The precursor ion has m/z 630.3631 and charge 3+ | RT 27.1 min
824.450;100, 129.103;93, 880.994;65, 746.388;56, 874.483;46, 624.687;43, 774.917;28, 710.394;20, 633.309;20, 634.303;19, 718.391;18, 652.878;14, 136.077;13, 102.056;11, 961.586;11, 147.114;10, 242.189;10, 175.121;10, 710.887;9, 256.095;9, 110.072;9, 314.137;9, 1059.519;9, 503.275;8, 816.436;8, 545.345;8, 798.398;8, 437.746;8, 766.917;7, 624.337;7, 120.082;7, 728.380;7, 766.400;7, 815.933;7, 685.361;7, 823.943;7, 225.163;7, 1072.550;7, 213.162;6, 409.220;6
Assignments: y1 +R 175.121 | y3 +AY 409.220 | y10++ 652.878 | y11++ +D 710.394 | y12++ +E 774.917 | y13++ +V 824.450 | y14++ +L 880.994 | b2 +KL 242.189 | y12-NH3++ 766.400 | y13-NH3++ 815.933 | b2-NH3 225.163 | precursor-NH3+++ 624.687 | internal LV 213.162 | imm(E) 102.056 | imm(Y) 136.077 | y13-NH3++ isotope 816.436
Best hit: KLVEDLQKLRQEAYR [confident]
Modifications: none | Precursor mass error: +7.6 ppm | Source protein: Control of competence regulator ComK, YlbF/YmcA (DEACI_0469, A0A8S0X373) | Measured neutral mass: 1888.067 Da | Order not shown by the fragments: L6-E12, A13-Y14

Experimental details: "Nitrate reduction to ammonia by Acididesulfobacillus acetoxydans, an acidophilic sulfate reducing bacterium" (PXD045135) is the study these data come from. In terms of species, the sample is from Acididesulfobacillus acetoxydans. Sample details: strain: DSM 29876; material: cells; medium: anoxic basal medium with glycerol and yeast extract; time: mid-exponential phase; treatment: sulfate as electron acceptor (20 mM sulfate). Digest: trypsin. Note that the data were acquired on Orbitrap Exploris 480 with HCD fragmentation.